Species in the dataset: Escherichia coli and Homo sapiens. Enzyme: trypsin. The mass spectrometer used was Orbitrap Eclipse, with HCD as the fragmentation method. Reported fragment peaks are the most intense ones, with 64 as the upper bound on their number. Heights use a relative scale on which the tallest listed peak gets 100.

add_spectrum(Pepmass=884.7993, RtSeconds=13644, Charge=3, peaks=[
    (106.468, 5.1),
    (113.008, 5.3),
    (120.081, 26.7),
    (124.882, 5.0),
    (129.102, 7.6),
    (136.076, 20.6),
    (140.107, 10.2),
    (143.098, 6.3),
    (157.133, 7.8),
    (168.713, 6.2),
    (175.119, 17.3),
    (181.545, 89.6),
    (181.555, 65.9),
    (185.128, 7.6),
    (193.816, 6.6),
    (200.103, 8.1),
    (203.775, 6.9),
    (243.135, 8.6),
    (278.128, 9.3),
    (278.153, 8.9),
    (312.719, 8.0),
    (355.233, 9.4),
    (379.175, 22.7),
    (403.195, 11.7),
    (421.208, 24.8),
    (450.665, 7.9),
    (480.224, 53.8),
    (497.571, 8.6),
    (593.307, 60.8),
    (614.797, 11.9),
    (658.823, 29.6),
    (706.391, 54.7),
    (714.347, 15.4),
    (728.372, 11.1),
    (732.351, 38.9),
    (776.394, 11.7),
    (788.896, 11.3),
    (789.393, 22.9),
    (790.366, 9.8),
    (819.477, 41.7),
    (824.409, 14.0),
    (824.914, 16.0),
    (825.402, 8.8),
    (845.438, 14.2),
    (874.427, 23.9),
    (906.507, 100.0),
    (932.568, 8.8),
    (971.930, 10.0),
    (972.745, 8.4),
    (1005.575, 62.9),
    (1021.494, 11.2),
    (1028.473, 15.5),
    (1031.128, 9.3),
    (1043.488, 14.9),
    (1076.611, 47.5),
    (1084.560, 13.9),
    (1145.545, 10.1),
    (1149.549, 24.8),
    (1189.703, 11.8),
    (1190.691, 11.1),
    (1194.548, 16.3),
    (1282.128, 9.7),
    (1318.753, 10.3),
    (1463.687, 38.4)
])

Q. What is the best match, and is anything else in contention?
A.
1. VGYTPDVLTDTTAELAVSLLLTTCR	very high, 99%

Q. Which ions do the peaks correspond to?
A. 129.102: a2; 136.076: imm Y; 157.133: int LA-CO; 175.119: y1; 185.128: int LA; 243.135: int EL; 278.128: y2; 379.175: y3; 403.195: b4-H2O; 421.208: b4; 480.224: y4; 593.307: y5; 706.391: y6; 714.347: b7-H2O; 732.351: b7; 819.477: y7; 845.438: b8; 906.507: y8; 1005.575: y9; 1076.611: y10; 1189.703: y11; 1463.687: b14

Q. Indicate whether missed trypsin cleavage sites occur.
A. No.

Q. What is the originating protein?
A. Glyoxylate reductase/hydroxypyruvate reductase (GRHPR, Q9UBQ7, Homo sapiens), residues 100 to 124.

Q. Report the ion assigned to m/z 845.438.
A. The peak at m/z 845.438 comes from b8, that is, the first 8 residues (VGYTPDVL), charge 1+.